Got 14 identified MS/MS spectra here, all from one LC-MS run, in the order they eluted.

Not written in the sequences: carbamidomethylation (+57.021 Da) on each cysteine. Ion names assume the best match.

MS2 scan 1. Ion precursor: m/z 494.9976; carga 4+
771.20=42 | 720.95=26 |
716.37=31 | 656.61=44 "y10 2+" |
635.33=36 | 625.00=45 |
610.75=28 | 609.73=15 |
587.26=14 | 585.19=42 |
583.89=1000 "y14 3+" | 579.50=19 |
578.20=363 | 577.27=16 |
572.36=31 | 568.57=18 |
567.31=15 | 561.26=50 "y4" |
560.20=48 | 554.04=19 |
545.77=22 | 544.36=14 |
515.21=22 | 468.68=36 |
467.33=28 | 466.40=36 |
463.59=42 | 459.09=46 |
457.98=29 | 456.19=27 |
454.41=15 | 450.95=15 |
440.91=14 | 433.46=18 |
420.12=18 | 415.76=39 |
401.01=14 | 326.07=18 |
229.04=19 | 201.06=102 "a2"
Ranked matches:
#1 DIAHTKSVKLYCPRCE: 0.90
Calculated mass: 1975.9608 Da
Precursor error: +0.2 ppm

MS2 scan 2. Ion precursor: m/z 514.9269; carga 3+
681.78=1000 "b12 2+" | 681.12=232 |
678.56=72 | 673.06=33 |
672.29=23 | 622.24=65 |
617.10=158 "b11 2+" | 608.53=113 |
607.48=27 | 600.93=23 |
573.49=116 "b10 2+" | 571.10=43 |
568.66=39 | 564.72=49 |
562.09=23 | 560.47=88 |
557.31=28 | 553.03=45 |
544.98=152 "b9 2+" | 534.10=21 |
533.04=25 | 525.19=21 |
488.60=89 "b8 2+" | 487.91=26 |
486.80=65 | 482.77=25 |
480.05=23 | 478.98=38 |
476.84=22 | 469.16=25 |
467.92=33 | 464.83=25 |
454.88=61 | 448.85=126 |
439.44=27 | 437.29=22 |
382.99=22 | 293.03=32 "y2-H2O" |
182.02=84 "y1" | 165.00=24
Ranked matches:
#1 DRHERAPLLGSEY: 0.99
Calculated mass: 1541.7587 Da
Precursor error: +0.1 ppm

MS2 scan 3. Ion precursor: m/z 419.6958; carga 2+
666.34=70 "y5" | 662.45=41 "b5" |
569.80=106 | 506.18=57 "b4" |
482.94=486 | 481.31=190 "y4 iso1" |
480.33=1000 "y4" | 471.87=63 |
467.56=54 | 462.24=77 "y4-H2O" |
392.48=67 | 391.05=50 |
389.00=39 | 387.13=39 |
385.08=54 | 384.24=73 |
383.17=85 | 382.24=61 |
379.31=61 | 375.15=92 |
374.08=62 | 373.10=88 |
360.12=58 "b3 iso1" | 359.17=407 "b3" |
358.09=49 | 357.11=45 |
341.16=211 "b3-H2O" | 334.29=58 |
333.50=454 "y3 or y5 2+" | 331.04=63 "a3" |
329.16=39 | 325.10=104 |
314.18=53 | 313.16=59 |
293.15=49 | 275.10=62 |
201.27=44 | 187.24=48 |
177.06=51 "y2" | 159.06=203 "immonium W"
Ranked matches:
#1 DGWFRTG: 0.99
Calculated mass: 837.3770 Da
Precursor error: +0.1 ppm

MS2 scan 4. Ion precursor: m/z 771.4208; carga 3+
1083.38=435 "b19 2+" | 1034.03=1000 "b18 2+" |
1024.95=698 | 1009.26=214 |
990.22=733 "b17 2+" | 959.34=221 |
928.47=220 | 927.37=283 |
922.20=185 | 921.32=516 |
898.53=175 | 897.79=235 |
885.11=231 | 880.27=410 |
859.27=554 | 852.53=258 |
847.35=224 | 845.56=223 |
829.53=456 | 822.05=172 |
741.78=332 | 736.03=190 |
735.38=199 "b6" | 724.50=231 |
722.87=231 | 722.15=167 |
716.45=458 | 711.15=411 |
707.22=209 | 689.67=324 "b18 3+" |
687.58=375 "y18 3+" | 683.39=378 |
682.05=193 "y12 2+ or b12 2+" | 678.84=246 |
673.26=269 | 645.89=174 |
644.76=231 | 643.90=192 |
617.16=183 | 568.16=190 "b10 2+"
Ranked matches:
#1 DHLKKLSQIAVEKPDYLSVE: 0.90
Calculated mass: 2311.2424 Da
Precursor error: -0.8 ppm

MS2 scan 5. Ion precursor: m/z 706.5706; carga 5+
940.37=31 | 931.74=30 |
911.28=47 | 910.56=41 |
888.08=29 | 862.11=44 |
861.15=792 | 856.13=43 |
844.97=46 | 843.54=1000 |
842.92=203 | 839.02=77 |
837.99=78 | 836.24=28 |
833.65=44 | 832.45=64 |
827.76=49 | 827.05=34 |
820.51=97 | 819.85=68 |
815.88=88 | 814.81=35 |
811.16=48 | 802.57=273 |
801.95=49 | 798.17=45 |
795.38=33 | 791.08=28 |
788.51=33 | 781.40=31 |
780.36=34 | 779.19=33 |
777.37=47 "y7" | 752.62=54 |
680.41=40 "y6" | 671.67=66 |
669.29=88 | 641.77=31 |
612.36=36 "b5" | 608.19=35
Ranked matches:
#1 DRINIVITRNSNYNFGLTKKEKM[Oxidation]PENLYAA: 0.90
Calculated mass: 3527.8195 Da
Precursor error: -0.8 ppm

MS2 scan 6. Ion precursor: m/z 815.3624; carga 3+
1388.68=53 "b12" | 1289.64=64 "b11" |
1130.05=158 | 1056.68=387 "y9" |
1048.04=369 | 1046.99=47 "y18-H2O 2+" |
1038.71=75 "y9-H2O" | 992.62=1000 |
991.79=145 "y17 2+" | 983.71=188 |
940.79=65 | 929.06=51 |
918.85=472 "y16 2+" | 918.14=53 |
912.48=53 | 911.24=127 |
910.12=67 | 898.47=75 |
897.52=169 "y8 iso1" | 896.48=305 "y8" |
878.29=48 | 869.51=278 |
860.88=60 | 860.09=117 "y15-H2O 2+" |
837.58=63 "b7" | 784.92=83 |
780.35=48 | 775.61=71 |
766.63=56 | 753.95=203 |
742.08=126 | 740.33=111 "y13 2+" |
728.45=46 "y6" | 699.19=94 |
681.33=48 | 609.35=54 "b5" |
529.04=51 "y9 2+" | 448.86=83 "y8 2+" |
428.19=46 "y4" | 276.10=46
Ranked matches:
#1 DAFQFVEEHGEVCPANWHKGS: 0.90
Calculated mass: 2443.0651 Da
Precursor error: +0.1 ppm

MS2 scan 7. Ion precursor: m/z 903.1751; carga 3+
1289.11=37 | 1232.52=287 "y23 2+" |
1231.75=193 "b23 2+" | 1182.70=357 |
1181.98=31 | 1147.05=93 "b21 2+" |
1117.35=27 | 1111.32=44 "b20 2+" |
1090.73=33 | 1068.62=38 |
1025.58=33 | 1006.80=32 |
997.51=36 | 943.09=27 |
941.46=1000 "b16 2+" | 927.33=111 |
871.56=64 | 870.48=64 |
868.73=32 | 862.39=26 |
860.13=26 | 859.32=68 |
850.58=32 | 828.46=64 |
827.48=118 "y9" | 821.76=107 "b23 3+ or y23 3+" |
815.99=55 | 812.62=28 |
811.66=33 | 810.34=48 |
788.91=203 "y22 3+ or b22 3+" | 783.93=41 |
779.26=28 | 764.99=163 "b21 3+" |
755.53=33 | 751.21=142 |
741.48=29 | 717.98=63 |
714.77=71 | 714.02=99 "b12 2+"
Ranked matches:
#1 [Acetyl]-TTVKRTVRLITDQNVLPGGEAAVLN: 0.90
Calculated mass: 2706.5028 Da
Precursor error: +0.2 ppm

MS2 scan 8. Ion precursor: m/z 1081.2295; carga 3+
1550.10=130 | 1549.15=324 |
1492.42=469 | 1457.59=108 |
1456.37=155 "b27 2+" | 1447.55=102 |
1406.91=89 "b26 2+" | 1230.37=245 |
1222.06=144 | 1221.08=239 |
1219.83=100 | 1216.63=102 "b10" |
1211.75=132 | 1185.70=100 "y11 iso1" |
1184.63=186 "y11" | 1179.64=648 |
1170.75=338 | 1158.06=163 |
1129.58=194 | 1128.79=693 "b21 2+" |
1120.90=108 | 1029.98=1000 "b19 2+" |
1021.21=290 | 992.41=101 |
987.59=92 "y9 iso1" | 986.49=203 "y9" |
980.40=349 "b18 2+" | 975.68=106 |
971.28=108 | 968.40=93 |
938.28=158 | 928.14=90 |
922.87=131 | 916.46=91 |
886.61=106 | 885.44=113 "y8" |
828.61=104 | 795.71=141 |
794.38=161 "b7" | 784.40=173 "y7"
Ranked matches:
#1 DEHLSLVQFFKNSGIDGAVVVTTPQEVALQ: 0.90
Calculated mass: 3240.6667 Da
Precursor error: +0.0 ppm

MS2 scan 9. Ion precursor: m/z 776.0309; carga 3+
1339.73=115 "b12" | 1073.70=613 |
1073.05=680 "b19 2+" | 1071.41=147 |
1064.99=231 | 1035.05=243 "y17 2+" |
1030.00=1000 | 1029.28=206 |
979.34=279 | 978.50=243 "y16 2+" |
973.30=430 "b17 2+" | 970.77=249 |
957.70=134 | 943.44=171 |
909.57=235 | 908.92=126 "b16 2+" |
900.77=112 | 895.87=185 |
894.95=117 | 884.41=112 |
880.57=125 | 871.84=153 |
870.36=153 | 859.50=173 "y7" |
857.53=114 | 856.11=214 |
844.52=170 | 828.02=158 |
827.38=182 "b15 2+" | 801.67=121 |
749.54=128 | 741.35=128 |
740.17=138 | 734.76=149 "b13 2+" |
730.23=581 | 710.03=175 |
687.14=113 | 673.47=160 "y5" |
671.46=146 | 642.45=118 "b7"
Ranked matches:
#1 DAALAEAYEYLEKGEYQLSY: 0.99
Calculated mass: 2325.0689 Da
Precursor error: +0.9 ppm

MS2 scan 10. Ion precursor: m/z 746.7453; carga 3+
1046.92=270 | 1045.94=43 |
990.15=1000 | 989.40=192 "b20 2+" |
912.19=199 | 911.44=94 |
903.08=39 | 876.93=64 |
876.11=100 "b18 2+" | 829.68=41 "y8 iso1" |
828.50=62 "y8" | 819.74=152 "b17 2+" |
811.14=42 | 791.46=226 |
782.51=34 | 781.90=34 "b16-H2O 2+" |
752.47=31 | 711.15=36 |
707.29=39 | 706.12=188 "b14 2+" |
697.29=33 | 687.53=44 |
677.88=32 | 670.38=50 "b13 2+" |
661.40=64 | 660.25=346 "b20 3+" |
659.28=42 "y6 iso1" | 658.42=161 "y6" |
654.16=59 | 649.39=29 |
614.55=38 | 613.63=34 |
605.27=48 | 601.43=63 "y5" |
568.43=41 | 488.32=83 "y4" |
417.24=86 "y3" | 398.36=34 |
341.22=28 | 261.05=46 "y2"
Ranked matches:
#1 DRQGAAQGLSEILAGLGLARLE: 0.90
Calculated mass: 2237.2128 Da
Precursor error: +0.6 ppm

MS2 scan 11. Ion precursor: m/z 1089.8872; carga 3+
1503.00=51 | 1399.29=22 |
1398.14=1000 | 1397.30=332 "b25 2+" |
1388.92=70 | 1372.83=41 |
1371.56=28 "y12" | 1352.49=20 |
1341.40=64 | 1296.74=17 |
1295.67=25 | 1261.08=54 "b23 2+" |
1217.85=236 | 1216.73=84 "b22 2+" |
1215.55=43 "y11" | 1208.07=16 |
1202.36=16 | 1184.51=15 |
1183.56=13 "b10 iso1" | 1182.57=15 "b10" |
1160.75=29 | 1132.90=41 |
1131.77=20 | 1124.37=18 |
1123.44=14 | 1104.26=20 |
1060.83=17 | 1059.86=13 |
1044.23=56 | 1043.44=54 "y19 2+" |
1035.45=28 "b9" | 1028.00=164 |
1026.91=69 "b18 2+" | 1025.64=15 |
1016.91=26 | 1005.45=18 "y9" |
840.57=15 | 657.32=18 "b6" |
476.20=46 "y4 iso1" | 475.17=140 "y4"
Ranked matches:
#1 DSILVEKYSFPSALQSMRPLGLSCIPIDM: 0.90
Calculated mass: 3266.6389 Da
Precursor error: +0.3 ppm

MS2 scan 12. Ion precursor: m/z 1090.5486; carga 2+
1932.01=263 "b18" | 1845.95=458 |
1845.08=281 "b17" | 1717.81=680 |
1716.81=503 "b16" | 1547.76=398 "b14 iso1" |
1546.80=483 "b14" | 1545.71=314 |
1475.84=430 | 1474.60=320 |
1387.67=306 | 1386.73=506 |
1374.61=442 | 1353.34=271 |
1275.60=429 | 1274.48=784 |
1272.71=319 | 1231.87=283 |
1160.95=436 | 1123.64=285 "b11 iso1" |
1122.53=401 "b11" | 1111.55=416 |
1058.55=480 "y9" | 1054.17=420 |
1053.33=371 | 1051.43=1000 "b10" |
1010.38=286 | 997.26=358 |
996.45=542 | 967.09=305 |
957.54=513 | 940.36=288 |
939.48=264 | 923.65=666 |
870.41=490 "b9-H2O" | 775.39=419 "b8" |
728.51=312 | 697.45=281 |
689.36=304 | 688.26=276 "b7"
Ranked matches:
#1 DFIVAAASLYAFNYGLKSET: 0.90
Calculated mass: 2179.0837 Da
Precursor error: -0.5 ppm

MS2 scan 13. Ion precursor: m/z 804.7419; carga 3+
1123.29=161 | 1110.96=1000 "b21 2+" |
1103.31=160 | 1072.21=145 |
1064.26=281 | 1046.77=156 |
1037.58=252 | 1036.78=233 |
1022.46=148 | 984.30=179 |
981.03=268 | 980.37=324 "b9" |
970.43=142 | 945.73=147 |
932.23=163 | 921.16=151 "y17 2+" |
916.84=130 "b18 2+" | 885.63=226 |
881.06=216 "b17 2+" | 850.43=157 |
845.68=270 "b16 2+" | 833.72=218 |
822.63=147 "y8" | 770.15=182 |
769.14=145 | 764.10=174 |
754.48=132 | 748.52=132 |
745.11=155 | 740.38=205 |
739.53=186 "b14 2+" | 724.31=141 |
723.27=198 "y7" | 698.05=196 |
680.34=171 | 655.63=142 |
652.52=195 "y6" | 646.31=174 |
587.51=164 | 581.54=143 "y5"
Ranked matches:
#1 DGNPSTM[Oxidation]NFLTSPVIVAAKIFSS: 0.90
Calculated mass: 2411.2043 Da
Precursor error: -0.2 ppm

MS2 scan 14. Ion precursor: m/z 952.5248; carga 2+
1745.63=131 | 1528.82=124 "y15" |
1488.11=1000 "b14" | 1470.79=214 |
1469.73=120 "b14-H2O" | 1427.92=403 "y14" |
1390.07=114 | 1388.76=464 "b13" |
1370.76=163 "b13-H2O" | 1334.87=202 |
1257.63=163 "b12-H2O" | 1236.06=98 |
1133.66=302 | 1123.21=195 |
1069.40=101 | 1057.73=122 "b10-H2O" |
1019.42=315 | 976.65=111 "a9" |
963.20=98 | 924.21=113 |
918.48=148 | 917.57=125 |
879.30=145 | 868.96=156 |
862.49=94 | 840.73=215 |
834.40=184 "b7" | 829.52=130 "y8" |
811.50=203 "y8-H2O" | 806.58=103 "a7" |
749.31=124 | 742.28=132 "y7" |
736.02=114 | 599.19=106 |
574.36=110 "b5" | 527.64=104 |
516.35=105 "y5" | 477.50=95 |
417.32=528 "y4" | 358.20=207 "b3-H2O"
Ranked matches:
#1 DIFTPLFLGASLIVPTAE: 0.90
Calculated mass: 1903.0343 Da
Precursor error: +0.4 ppm

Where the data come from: The sample is from Schizosaccharomyces pombe OY26. Conditions of this sample: strain: oy26; material: whole cell lysate; extract: in-gel digest with AspN. The protease here was Asp-N. The peptide ions were fragmented by CID; the mass spectrometer was LTQ Orbitrap Elite. The fragment scans are low resolution (about ±0.5 m/z).